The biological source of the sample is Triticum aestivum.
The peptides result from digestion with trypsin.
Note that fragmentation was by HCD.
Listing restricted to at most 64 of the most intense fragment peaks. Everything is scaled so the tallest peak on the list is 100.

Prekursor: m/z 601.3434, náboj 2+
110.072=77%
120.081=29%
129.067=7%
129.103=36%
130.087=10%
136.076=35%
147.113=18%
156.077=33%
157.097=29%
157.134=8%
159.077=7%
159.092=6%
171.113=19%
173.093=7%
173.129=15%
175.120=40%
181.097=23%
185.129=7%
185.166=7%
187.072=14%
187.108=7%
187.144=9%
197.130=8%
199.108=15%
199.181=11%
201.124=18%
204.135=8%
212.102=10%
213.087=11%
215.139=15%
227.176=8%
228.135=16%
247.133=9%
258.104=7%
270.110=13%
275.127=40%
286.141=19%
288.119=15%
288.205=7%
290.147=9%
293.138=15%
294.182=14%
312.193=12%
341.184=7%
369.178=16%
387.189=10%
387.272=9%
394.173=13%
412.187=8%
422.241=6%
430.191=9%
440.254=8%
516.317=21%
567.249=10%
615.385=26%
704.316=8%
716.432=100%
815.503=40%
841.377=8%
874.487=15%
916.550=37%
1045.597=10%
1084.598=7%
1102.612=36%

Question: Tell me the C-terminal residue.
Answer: Arginine (R)

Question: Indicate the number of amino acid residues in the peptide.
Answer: Residue count: 11.

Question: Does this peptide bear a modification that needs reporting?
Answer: No, nothing to report.

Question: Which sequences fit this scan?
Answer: VGETVTVEVLR - 99%

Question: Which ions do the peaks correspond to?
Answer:
- 129.103: a(2)
- 157.097: b(2)
- 175.120: y(1)
- 270.110: int GET-H2O
- 286.141: b(3)
- 288.119: int GET
- 288.205: y(2)
- 369.178: b(4)-H2O
- 387.189: b(4)
- 387.272: y(3)
- 516.317: y(4)
- 615.385: y(5)
- 716.432: y(6)
- 815.503: y(7)
- 916.550: y(8)
- 1045.597: y(9)
- 1084.598: y(10)-H2O
- 1102.612: y(10)